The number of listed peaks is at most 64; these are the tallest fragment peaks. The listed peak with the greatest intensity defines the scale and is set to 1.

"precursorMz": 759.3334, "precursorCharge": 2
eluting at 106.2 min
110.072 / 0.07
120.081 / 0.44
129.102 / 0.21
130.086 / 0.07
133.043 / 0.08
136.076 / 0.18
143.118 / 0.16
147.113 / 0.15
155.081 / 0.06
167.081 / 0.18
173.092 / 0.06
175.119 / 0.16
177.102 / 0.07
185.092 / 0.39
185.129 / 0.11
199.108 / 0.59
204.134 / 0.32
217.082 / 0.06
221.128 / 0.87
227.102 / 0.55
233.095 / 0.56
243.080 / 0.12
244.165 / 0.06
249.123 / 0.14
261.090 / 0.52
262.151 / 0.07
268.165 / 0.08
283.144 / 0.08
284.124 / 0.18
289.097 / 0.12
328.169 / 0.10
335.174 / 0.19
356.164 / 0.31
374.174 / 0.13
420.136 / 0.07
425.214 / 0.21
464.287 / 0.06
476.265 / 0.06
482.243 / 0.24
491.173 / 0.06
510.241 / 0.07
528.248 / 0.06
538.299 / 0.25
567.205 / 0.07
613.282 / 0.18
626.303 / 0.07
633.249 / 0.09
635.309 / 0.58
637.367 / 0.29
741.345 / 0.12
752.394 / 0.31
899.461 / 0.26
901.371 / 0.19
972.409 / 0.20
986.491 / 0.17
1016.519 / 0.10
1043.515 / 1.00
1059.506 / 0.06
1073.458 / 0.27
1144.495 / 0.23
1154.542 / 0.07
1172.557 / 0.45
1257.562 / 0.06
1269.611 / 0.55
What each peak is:
m/z 147.113: y1
m/z 204.134: y2
m/z 335.174: y3
m/z 482.243: y4
m/z 613.282: y5
m/z 741.345: y6
m/z 901.371: y7
m/z 972.409: y8
m/z 1073.458: y9
m/z 1144.495: y10
m/z 261.090: b2
m/z 374.174: b3
m/z 129.102: y1-H2O
m/z 130.086: y1-NH3
m/z 243.080: b2-H2O
m/z 356.164: b3-H2O
m/z 528.248: b5-H2O
m/z 233.095: a2
m/z 420.136: internal-C(+57.02)QM
m/z 491.173: internal-AC(+57.02)QM
m/z 567.205: internal-C(+57.02)QMF
m/z 120.081: immonium F
m/z 133.043: immonium C(cam)
Plausible peptides: {"EMLATAC(+57.02)QMFMGK": 0.99}
Error: -1.6 ppm | Explained intensity: 35% | Backbone bonds with an ion: 11 of 12 | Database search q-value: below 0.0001 | Neutral mass: 1516.652 Da

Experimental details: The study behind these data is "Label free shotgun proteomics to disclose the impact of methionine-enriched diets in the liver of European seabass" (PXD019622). Sample source (organism): Dicentrarchus labrax. The sample: material: liver; time: 85 days of feeding. Protein cleavage by trypsin. Mass spectrometer used: Q Exactive.